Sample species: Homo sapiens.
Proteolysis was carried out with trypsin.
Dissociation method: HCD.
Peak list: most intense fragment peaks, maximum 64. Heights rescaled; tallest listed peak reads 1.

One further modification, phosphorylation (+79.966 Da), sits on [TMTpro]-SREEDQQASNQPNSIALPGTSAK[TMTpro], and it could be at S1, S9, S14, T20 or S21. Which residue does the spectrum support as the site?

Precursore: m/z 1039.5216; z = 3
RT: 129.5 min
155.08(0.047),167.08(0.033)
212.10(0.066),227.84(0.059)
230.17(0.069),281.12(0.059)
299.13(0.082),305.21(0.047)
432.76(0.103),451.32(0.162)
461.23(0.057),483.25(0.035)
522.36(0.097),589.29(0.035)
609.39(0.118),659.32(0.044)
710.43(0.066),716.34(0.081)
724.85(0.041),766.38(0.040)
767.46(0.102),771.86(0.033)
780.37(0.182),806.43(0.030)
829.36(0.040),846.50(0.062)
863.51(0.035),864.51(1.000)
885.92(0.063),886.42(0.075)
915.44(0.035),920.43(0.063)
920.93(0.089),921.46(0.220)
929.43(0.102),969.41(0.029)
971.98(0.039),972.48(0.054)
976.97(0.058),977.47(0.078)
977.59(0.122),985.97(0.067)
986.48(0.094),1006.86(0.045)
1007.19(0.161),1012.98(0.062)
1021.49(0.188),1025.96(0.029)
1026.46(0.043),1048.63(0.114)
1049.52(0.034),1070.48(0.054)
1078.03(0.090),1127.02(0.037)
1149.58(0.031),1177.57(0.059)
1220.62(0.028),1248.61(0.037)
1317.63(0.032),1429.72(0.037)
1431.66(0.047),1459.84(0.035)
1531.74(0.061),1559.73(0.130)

site: S9 | peptide: [TMTpro]-SREEDQQAS[Phospho]NQPNSIALPGTSAK[TMTpro]. S9 fits b11 2+ at 829.36 and y12 at 1459.84; the alternative, S14, fails to. The assignment to S9 agrees with b5 2+ at 461.23, b5 at 921.46 and b7 at 1177.57, while the assignment to S1 does not. y6 at 864.51, y7 at 977.59 and y8 at 1048.63 can be matched with the modification on S9, but not with it on T20.

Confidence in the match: 0.99
Identified fragments: y1 (451.32), y2 (522.36), y3 (609.39), y4 (710.43), y5 (767.46), y6 (864.51), y6 2+ (432.76), y7 (977.59), y8 (1048.63), y12 (1459.84), b4 (806.43), b5 (921.46), b5 2+ (461.23), b6 (1049.52), b7 (1177.57), b7 2+ (589.29), b8 (1248.61), b11 2+ (829.36), b16 2+ (1070.48), b17 2+ (1127.02), y6-H2O (846.50), b9-H3PO4 (1317.63), b9-H3PO4 2+ (659.32), b10-H3PO4 (1431.66), b10-H3PO4 2+ (716.34), b11-H3PO4 (1559.73), b11-H3PO4 2+ (780.37), b13-H3PO4 2+ (885.92), b14-H3PO4 2+ (929.43), b14-H2O 2+ (969.41), b15-H3PO4 2+ (985.97), b15-H2O 2+ (1025.96), b16-H3PO4 2+ (1021.49), b17-H3PO4 2+ (1078.03), a7 (1149.58), a8 (1220.62), parent-H3PO4 3+ (1006.86), int PG (155.08), int PN (212.10), int PNS-H2O (281.12), int PNS (299.13), int PNSIA (483.25), cleaved tag (305.21), b13-H3PO4 2+ isotope (886.42), b15-H3PO4 2+ isotope (986.48), b15-H2O 2+ isotope (1026.46)